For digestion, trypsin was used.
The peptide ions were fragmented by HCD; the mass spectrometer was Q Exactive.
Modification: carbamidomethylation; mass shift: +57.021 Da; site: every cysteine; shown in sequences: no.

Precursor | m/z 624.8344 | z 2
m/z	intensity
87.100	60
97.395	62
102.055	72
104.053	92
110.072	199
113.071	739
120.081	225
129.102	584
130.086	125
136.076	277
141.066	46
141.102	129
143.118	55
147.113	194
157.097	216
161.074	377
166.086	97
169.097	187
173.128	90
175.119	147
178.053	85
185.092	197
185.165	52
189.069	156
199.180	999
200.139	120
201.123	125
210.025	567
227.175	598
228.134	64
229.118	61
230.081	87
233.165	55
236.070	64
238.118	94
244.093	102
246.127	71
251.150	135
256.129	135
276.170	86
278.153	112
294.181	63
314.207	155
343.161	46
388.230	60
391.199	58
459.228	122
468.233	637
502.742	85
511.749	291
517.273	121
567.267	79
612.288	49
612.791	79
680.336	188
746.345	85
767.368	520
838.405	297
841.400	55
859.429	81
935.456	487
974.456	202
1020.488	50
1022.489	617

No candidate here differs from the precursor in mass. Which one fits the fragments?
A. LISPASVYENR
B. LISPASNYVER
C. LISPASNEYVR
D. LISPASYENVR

Option: D; peptide: LISPASYENVR.

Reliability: 99%
Ions assigned: 175.119 -> y1; 388.230 -> y3; 517.273 -> y4; 680.336 -> y5; 767.368 -> y6; 838.405 -> y7; 935.456 -> y8; 468.233 -> y8 2+; 1022.489 -> y9; 511.749 -> y9 2+; 227.175 -> b2; 314.207 -> b3; 459.228 -> y8-H2O 2+; 502.742 -> y9-H2O 2+; 199.180 -> a2; 141.102 -> internal PA-CO; 157.097 -> internal SP-CO; 169.097 -> internal PA; 173.128 -> internal IS-CO; 185.092 -> internal SP; 201.123 -> internal IS; 238.118 -> internal SPA-H2O; 244.093 -> internal EN; 256.129 -> internal SPA; 343.161 -> internal ENV; 102.055 -> immonium E; 136.076 -> immonium Y